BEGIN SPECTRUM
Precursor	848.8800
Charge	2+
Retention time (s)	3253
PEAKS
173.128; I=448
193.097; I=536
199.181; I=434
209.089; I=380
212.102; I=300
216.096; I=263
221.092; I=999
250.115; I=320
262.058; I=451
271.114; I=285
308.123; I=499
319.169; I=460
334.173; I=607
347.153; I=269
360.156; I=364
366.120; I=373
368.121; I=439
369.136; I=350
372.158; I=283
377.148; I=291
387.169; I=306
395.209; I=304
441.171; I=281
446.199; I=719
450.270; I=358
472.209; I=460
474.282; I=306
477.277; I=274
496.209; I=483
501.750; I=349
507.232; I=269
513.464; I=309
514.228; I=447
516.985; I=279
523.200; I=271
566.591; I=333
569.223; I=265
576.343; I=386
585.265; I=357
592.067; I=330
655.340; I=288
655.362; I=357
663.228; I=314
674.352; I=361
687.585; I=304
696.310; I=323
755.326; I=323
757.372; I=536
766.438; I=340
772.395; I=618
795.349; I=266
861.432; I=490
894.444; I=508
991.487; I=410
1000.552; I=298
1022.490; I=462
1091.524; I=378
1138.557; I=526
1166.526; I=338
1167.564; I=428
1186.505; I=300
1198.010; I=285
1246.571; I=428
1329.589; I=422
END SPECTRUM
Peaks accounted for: 319.169 y3 +GSR; 772.395 y8; 1022.490 y10 +SY; 1329.589 y13 +YGS; 221.092 b2 +GY; 1166.526 b11; 514.228 y5-NH3; 585.265 y6-NH3; 1091.524 y11-H2O; 193.097 a2; 308.123 internal-YGS
Sequence: GYFYGSSYVAAPDGSR - 0.60 or something else - 0.40

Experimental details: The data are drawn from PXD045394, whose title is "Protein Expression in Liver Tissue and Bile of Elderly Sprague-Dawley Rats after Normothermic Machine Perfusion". The sample material stems from Rattus norvegicus. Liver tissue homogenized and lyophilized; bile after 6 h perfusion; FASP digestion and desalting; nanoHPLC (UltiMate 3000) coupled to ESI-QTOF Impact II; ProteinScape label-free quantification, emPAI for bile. Conditions of this sample: strain: Sprague-Dawley; material: liver tissue. The digesting enzyme was trypsin. Source instrument: impact II.